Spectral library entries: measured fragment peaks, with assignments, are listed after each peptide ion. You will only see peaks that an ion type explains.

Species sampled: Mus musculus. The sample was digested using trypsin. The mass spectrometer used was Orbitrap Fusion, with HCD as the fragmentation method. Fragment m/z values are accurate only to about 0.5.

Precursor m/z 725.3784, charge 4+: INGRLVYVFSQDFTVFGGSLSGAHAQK
120.16 [4412](immonium F) 136.05 [3616](immonium Y) 147.13 [962](y(1)) 346.14 [3086](y(3)) 449.82 [1345](y(9) 2+) 483.21 [1886](y(4))
554.37 [1104](b(5) or y(5)) 580.33 [4263](y(12) 2+) 611.28 [2457](y(6)) 629.95 [1301](y(13) 2+) 653.35 [3162](b(6)) 654.39 [1071](b(6) isotope)
680.49 [1986](y(14) 2+) 698.34 [5654](y(7)) 753.91 [2423](y(15) 2+) 802.45 [3345](y(16)-H2O 2+) 811.35 [2268](y(8)) 816.39 [7534](b(7))
817.41 [3245](b(7) isotope) 887.52 [2185](a(8)) 915.49 [10000](b(8)) 916.50 [2979](b(8) isotope) 955.40 [2822](y(10)) 1012.43 [6636](y(11))
1013.45 [3000](y(11) isotope) 1062.55 [3535](b(9)) 1063.57 [2186](b(9) isotope) 1131.57 [966](b(10)-H2O) 1149.61 [931](b(10)) 1159.53 [7705](y(12))
1160.47 [4219](y(12) isotope) 1258.61 [1613](y(13)) 1359.73 [870](y(14))
P(correct): 99%

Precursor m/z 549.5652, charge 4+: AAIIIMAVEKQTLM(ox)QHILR
201.19 [1287](y(3) 2+) 333.96 [865](y(5) 2+) 528.42 [2114](y(13) 3+) 584.91 [2069](b(11) 2+) 642.43 [4944](y(10) 2+) 656.38 [2072](a(7))
684.31 [8550](b(7)) 685.31 [2773](b(7) isotope) 706.93 [10000](y(11) 2+) 756.50 [3604](y(12) 2+) 783.39 [1512](b(8)) 909.47 [261](y(7)-NH3)
1027.53 [400](y(8)) 1028.41 [224](y(8) isotope) 1155.52 [762](y(9)) 1156.67 [329](y(9) isotope)
P(correct): 90%